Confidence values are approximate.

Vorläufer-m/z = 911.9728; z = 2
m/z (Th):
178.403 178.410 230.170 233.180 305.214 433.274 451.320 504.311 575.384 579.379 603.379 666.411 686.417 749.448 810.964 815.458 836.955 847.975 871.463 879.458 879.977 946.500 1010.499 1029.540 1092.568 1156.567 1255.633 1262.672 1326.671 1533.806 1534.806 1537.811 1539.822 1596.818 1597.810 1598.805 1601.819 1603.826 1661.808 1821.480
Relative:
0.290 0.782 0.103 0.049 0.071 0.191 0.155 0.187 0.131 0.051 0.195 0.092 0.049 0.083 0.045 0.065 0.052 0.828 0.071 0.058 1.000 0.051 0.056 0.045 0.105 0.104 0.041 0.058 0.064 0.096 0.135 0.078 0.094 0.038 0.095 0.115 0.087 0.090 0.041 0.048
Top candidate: (tmtpro)-QAVM(ox)EMM(ox)SQK(tmtpro) (prob. 0.95)
Mods: a TMTpro tag on the N-terminus, oxidation on M4, oxidation on M7 and a TMTpro tag on K10
Chemical formula: C63[13C]14H133N15[15N]4O24S3
Error: +1.4 ppm
Explained intensity: 44%
Residues whose order the peaks leave open: M4-E5
Fragment annotation:
451.320 → y1
579.379 → y2
666.411 → y3
433.274 → b1
504.311 → b2
603.379 → b3
879.458 → b5
1010.499 → b6
749.448 → y4-64
1156.567 → y7-64
1255.633 → y8-64
1326.671 → y9-64
686.417 → b4-64
815.458 → b5-64
946.500 → b6-64
575.384 → a3
879.977 → p-64^2
305.214 → cleaved tag

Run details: The sample was prepared from Homo sapiens. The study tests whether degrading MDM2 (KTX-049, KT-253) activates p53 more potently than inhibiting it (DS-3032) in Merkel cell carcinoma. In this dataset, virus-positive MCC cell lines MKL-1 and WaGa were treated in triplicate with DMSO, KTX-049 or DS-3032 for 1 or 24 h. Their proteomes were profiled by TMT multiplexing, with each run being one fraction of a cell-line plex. enzyme=trypsin. Fragmentation: HCD; instrument: Orbitrap Fusion Lumos.